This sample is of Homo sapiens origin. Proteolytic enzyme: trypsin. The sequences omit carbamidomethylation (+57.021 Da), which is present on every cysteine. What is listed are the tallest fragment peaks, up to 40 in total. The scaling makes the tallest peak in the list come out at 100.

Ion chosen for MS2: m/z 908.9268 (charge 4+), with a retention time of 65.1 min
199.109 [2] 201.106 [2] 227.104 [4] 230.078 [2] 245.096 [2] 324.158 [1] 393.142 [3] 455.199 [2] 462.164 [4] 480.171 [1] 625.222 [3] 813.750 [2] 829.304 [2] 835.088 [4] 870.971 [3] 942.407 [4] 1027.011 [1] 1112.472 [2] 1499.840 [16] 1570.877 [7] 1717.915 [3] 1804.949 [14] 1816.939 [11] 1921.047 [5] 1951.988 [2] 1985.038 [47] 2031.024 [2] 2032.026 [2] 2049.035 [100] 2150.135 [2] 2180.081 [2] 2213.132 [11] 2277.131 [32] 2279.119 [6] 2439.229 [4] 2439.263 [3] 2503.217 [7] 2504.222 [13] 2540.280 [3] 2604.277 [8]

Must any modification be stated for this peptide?
Yes, specifically oxidation on M15 and oxidation on M17.

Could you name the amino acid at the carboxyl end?
Arginine (R)

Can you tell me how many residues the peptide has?
A total of 31 residues.

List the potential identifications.
NDYSYWLSTPEPMPM(+15.99)SM(+15.99)APITGENIRPFISR (0.95)

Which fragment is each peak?
199.109 -> int. TP, 227.104 -> int. PE, 230.078 -> b2, 245.096 -> int. PM(+15.99), 324.158 -> int. PEP, 393.142 -> b3, 455.199 -> int. PEPM, 462.164 -> b4-18, 480.171 -> b4, 625.222 -> b5-18, 835.088 -> y22^3, 942.407 -> b7, 1112.472 -> b9-18, 1499.840 -> y13, 1570.877 -> y14, 1717.915 -> y15, 1804.949 -> y16, 1951.988 -> y17, 1985.038 -> y18-64, 2031.024 -> y18-18, 2032.026 -> y18-17, 2049.035 -> y18, 2180.081 -> y19, 2213.132 -> y20-64, 2277.131 -> y20, 2439.229 -> y22-64, 2503.217 -> y22, 2504.222 -> y22 M+1, 2540.280 -> y23-64, 2604.277 -> y23

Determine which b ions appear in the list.
b2, b3, b4 and b7.

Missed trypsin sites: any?
Missed sites: 0.